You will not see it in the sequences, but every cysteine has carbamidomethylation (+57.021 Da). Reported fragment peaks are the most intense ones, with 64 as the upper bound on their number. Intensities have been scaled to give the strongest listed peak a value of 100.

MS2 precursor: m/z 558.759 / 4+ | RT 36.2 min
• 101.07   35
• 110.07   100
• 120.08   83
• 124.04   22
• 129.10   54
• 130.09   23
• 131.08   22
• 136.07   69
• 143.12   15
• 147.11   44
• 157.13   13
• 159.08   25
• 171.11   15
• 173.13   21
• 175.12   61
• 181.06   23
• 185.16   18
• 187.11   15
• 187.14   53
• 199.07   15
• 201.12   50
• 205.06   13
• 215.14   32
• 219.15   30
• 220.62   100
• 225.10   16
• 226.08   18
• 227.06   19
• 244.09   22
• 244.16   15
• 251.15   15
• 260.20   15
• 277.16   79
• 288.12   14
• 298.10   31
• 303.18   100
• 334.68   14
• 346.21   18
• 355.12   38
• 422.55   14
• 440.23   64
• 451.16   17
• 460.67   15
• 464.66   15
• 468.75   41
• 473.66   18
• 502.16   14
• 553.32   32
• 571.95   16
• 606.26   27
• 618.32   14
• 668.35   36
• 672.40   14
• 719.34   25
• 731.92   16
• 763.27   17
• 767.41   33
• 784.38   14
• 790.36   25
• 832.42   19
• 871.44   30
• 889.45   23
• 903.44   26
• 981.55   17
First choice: QDAGM(ox)FDVSHM(ox)TIVDLHGAR
How sure: 99%
Explained intensity: 55% | Bonds covered: 9 of 19 | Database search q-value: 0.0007 | Residues whose order the peaks leave open: Q1-D2, A3-M5, F6-S9, H10-I13, G18-A19
Peak annotations: 175.12 -> y1; 303.18 -> y3; 440.23 -> y4; 220.62 -> y4++; 553.32 -> y5; 277.16 -> y5++; 668.35 -> y6; 334.68 -> y6++; 767.41 -> y7; 422.55 -> y11+++; 571.95 -> y15+++; 244.09 -> b2; 226.08 -> b2-H2O; 227.06 -> b2-NH3; 298.10 -> b3-NH3; 355.12 -> b4-NH3; 502.16 -> b5-NH3; 763.27 -> b7-H2O; 101.07 -> a1; 187.11 -> int(VS); 187.14 -> int(TI-CO); 205.06 -> int(GM(ox)); 215.14 -> int(TI); 225.10 -> int(SH); 251.15 -> int(LH); 110.07 -> Imm-H; 120.08 -> Imm-F

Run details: The digesting enzyme was trypsin. Mass spectrometer: Q Exactive HF-X.